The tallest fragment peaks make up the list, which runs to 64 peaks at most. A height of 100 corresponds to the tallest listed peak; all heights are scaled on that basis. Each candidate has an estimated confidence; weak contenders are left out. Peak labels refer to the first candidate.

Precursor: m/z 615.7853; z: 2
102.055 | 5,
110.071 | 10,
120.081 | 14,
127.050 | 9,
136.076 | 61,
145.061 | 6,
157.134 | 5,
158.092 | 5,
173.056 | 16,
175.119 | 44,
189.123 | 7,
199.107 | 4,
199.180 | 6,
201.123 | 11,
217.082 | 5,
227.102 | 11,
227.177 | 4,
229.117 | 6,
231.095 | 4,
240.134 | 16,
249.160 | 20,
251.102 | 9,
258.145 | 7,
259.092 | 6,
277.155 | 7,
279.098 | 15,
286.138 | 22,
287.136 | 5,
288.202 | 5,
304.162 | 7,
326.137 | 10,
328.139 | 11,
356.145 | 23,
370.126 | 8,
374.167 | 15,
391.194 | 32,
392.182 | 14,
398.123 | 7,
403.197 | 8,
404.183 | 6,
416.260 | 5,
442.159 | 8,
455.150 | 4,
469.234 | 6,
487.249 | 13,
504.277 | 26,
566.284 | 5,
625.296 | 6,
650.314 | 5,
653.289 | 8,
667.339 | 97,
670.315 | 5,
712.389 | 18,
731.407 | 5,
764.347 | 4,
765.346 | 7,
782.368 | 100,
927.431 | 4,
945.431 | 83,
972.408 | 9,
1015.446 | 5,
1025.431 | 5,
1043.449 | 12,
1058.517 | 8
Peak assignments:
E immonium 102.055
Y immonium 136.076
a2 145.061
y1-NH3 158.092
b2 173.056
y1 175.119
internal IS 201.123
internal SE 217.082
internal DL 229.117
internal LY-CO 249.160
internal YD-CO 251.102
a3 258.145
internal LY 277.155
internal YD 279.098
b3 286.138
y2-NH3 287.136
y2 304.162
y3-NH3 374.167
y3 391.194
internal DLY 392.182
internal YDY 442.159
y4-NH3 487.249
y4 504.277
y5-NH3 650.314
y5 667.339
y6-NH3 765.346
y6 782.368
y7 945.431
y8 1058.517
Candidate: GDLYDYISER
Estimated confidence: confident
Modifications: none
Calculated mass: 1229.5564 Da
Order not fixed by the main ion series: G1-D2

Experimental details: The method of fragmentation was HCD. Source: synthetic peptides.